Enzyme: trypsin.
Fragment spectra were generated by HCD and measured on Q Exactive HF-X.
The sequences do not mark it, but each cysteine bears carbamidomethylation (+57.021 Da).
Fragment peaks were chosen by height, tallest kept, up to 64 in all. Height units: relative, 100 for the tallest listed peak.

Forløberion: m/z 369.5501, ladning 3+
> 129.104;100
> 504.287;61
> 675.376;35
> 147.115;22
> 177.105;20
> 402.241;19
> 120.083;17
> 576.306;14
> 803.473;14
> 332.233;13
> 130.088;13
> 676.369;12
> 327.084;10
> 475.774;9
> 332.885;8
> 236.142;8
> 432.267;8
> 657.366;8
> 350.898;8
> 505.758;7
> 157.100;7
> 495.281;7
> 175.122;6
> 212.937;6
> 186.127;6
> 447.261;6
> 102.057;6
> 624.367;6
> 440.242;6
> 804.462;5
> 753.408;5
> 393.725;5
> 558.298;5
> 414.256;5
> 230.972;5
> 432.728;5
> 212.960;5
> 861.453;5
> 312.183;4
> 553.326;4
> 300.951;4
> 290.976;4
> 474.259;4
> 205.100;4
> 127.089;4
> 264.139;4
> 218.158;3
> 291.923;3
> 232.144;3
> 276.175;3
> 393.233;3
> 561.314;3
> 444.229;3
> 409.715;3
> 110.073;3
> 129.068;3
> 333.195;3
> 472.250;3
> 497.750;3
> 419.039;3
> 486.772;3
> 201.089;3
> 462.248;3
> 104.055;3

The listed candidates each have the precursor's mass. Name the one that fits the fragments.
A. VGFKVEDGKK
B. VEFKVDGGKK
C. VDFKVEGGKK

A (VGFKVEDGKK). Ion matches (b and y): 11 for A, 3 for B and 3 for C.

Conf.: 99%
Annotation:
y1	147.115
y3	332.233
y4	447.261
y5	576.306
y6	675.376
y7	803.473
y7^2+	402.241
y8^2+	475.774
y9^2+	504.287
b2	157.100
b4	432.267
y1-NH3	130.088
y5-H2O	558.298
y6-H2O	657.366
y7-H2O^2+	393.233
y7-NH3^2+	393.725
y9-H2O^2+	495.281
b4-H2O	414.256
b9-NH3^2+	472.250
a2	129.104
a3	276.175
int(GF-CO)	177.105
int(GK)	186.127
int(GF)	205.100
int(GFK)	333.195
imm(E)	102.057
imm(F)	120.083
Probable co-eluting peptide: VGAEEAIQHR [z=3] - y1 175.122, y2 312.183, y3 440.242, y4 553.326, y5 624.367, y6 753.408